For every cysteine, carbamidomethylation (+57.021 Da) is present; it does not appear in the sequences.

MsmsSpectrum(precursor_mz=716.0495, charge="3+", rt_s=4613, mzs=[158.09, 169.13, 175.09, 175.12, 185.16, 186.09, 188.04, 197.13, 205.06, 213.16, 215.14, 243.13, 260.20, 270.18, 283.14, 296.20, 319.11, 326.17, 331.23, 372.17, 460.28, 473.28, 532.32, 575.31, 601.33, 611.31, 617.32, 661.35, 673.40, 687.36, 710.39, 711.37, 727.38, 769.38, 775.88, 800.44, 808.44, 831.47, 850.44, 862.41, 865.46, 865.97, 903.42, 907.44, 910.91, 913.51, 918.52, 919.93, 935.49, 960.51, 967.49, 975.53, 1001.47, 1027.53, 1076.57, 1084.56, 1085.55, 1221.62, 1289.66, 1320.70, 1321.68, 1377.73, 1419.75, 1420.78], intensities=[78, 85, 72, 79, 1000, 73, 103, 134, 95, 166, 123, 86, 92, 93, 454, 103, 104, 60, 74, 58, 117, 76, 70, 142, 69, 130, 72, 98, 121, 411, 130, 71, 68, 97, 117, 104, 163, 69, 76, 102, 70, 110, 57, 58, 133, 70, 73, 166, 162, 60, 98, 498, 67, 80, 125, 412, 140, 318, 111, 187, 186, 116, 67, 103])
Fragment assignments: 260.20 y2 +LK | 331.23 y3 +A | 460.28 y4 +E | 575.31 y5 +D | 913.51 y8 +PQI | 1027.53 y10 +GG | 1084.56 y11 +G | 1221.62 y12 +H | 611.31 y12++ | 1320.70 y13 +V | 1419.75 y14 +V | 710.39 y14++ | 808.44 y16++ +PV | 865.46 y17++ +N | 967.49 y19++ +GM(ox) | 213.16 b2 +LV | 270.18 b3 +G | 727.38 b7 | 617.32 b13++ | 935.49 y19-CH4SO++ | 185.16 a2 | 296.20 internal PVV | 319.11 internal GM(ox)N
Likeliest peptide: LVGM(ox)NPVVVHGGGPQIDEALK, 99%
Share of listed intensity explained: 44%
Bond coverage: 14 of 20
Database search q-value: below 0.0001
Protein match: Acetylglutamate kinase (argB, Q1LS50)
Taxon: Cupriavidus metallidurans
Neutral mass: 2145.127 Da

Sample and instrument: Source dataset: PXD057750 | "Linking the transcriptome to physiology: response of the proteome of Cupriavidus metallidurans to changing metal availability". Sample organism: Cupriavidus metallidurans CH34. Recorded for this sample: medium: Tris-buffered mineral salt medium with sodium gluconate. Digestion of the proteins employed trypsin. Fragmentation: HCD; instrument: Orbitrap Exploris 480.